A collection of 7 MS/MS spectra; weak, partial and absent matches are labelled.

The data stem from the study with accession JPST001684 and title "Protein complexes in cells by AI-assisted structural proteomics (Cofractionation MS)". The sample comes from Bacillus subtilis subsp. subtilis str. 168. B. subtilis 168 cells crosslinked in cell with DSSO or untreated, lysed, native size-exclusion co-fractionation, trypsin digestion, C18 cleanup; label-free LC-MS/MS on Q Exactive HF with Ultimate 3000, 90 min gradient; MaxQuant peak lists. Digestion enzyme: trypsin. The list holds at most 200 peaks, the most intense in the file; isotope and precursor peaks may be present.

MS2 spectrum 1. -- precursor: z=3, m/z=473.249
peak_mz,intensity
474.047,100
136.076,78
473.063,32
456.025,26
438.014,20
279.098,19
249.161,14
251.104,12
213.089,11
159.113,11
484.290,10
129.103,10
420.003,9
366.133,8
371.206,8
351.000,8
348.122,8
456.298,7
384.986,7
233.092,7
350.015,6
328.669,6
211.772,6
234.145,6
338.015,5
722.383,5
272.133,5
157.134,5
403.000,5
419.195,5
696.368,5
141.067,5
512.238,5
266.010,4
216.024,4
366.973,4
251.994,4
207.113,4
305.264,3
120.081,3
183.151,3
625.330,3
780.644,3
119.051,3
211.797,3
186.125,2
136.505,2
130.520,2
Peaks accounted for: 234.145 [y2+], 512.238 [y4+], 625.330 [y5+], 722.383 [y6+], 419.195 [y7++], 272.133 [b2+], 371.206 [b3+], 484.290 [b4+], 696.368 [b6+], 129.103 [y1-H2O+], 456.298 [a4+], 348.122 [int YN[Deamidated]S-H2O], 366.133 [int YN[Deamidated]S], 136.076 [imm(Y)]
ID: RDVLPDPIYN[Deamidated]SK (95%)
Organism: Bacillus subtilis

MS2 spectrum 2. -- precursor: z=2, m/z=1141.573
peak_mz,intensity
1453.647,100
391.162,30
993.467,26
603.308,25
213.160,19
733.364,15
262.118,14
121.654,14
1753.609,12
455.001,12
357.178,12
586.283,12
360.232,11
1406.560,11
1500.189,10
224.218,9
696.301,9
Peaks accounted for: 733.364 [y6+], 993.467 [y8+], 1453.647 [y12+], 213.160 [b2+], 360.232 [b3+], 603.308 [b5+], 586.283 [b5-NH3+], 262.118 [int FN], 357.178 [int NEI], 391.162 [int FNE]
ID: LVFNEILPESFPYMNE[Methyl]PTK (35%)

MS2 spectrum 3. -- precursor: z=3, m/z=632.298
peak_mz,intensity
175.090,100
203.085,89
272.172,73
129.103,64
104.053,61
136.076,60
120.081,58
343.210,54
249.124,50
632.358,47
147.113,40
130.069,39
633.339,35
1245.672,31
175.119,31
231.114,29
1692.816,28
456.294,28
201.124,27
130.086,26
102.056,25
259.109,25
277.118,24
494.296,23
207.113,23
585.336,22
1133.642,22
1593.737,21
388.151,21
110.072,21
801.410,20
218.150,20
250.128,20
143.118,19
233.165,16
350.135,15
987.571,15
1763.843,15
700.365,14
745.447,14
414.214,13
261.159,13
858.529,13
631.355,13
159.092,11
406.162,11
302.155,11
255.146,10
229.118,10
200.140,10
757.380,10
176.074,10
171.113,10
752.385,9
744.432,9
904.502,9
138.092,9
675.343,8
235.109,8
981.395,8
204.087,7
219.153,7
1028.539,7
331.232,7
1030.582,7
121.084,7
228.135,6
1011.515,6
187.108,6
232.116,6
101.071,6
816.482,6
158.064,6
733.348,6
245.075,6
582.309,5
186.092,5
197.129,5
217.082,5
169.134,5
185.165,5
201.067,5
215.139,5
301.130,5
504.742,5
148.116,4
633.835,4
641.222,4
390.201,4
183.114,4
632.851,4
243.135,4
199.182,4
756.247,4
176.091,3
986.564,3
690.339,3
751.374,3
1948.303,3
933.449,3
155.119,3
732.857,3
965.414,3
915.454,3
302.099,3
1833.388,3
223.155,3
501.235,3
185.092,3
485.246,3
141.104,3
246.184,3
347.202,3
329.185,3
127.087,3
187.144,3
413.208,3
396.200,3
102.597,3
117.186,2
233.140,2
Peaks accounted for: 175.119 [y1+], 272.172 [y2+], 343.210 [y3+], 456.294 [y4+], 585.336 [y5+], 700.365 [y6+], 801.410 [y7+], 1028.539 [y9+], 675.343 [y12++], 732.857 [y13++], 1593.737 [y14+], 1692.816 [y15+], 1763.843 [y16+], 203.085 [b2+], 302.155 [b3+], 981.395 [b9+], 255.146 [y2-NH3+], 1011.515 [y9-NH3+], 175.090 [a2+], 329.185 [int NIT], 102.056 [imm(E)], 104.053 [imm(M)], 176.091 [a2+ iso1], 204.087 [b2+ iso1]
ID: MAVEDADLNITDEIAPR and a sodium ion in place of a proton (+21.982 Da), position not fixed by the fragments (90%)
Organism: Bacillus subtilis

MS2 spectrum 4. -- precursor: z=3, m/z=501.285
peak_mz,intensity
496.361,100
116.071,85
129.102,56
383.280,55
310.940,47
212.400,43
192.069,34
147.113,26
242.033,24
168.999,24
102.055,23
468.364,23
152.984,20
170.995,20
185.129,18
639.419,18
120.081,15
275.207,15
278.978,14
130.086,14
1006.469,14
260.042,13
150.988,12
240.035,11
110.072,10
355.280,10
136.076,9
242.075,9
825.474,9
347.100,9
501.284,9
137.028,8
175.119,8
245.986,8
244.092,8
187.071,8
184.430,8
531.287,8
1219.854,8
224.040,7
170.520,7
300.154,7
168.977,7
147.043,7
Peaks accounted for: 147.113 [y1+], 275.207 [y2+], 1006.469 [y8+], 383.280 [b3+], 496.361 [b4+], 639.419 [b5+], 825.474 [b7+], 129.102 [y1-H2O+], 130.086 [y1-NH3+], 355.280 [a3+], 468.364 [a4+], 501.284 [precursor+++], 347.100 [int GC[+71.0371]D], 102.055 [imm(E)]
ID: RLLIE[+14.0157]EGC[+71.0371]DIKK (40%)

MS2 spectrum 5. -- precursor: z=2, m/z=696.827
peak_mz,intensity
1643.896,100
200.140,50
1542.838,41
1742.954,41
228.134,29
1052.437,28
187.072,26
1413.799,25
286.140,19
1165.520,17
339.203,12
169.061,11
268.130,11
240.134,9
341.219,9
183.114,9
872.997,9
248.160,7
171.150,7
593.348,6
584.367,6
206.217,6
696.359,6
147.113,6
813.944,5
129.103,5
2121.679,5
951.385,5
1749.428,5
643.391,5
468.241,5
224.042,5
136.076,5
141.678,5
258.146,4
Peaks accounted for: 147.113 [y1+], 951.385 [y8+], 1052.437 [y9+], 1165.520 [y10+], 228.134 [b2+], 341.219 [b3+], 129.103 [y1-H2O+], 200.140 [a2+]
ID: NLLTDAGEDWMK (90%)
Organism: Bacillus subtilis | Cleavage: one end was not made by the enzyme

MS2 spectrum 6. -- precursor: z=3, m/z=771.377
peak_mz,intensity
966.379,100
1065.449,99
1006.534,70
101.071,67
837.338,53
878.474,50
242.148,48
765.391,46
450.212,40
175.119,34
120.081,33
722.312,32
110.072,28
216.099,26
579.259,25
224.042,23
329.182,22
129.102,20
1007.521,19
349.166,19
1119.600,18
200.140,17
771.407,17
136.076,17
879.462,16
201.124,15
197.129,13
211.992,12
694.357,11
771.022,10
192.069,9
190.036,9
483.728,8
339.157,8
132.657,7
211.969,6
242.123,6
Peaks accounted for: 175.119 [y1+], 349.166 [y2+], 450.212 [y3+], 579.259 [y4+], 722.312 [y5+], 837.338 [y6+], 966.379 [y7+], 1065.449 [y8+], 216.099 [b2+], 329.182 [b3+], 694.357 [b6+], 765.391 [b7+], 878.474 [b8+], 1006.534 [b9+], 1119.600 [b10+], 242.148 [int IQ], 101.071 [imm(Q)], 110.072 [imm(H)]
ID: TNLVHEAIQIQVEDE[+14.0157]ETC[+71.0371]R (35%)

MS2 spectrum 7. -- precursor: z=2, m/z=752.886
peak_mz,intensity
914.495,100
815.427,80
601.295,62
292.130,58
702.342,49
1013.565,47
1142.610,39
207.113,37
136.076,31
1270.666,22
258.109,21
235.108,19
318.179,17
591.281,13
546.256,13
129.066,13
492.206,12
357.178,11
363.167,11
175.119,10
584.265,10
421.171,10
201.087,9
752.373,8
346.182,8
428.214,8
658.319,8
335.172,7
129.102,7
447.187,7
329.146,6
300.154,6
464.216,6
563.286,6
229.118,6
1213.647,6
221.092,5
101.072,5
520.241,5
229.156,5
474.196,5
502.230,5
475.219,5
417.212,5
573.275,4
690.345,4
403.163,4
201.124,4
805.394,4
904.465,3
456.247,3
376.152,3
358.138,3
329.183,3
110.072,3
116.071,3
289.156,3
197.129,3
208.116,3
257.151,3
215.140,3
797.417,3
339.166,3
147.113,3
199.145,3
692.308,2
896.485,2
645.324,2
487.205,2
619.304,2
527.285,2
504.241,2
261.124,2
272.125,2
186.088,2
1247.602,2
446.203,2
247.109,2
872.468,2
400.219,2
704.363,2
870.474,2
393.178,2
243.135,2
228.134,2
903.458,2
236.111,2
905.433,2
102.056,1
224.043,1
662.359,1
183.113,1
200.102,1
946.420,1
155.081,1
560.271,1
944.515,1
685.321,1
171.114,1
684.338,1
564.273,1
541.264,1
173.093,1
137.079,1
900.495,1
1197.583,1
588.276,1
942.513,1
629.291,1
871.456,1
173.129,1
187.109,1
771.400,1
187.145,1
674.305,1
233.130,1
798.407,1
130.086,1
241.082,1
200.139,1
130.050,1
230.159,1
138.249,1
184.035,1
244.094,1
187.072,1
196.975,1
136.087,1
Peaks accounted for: 175.119 [y1+], 318.179 [y2+], 504.241 [y4+], 601.295 [y5+], 702.342 [y6+], 815.427 [y7+], 914.495 [y8+], 1013.565 [y9+], 1142.610 [y10+], 1213.647 [y11+], 1270.666 [y12+], 235.108 [b2+], 292.130 [b3+], 363.167 [b4+], 492.206 [b5+], 591.281 [b6+], 690.345 [b7+], 584.265 [y5-NH3+], 684.338 [y6-H2O+], 685.321 [y6-NH3+], 797.417 [y7-H2O+], 798.407 [y7-NH3+], 896.485 [y8-H2O+], 474.196 [b5-H2O+], 207.113 [a2+], 335.172 [a4+], 464.216 [a5+], 563.286 [a6+], 101.072 [int GA-CO], 129.066 [int GA], 155.081 [int PG], 173.093 [int AE-CO], 187.072 [int GE], 187.145 [int LT-CO], 197.129 [int LT-H2O], 199.145 [int VV], 201.087 [int AE], 201.124 [int EV-CO], 215.140 [int LT], 221.092 [int YG], 229.118 [int EV], 258.109 [int GAE], 300.154 [int AEV], 357.178 [int GAEV], 421.171 [int YGAE], 102.056 [imm(E)], 136.076 [imm(Y)], 137.079 [imm(Y) iso1], 208.116 [a2+ iso1], 236.111 [b2+ iso1]
ID: AYGAEVVLTPGEE[Methyl]R (85%)
Organism: Bacillus subtilis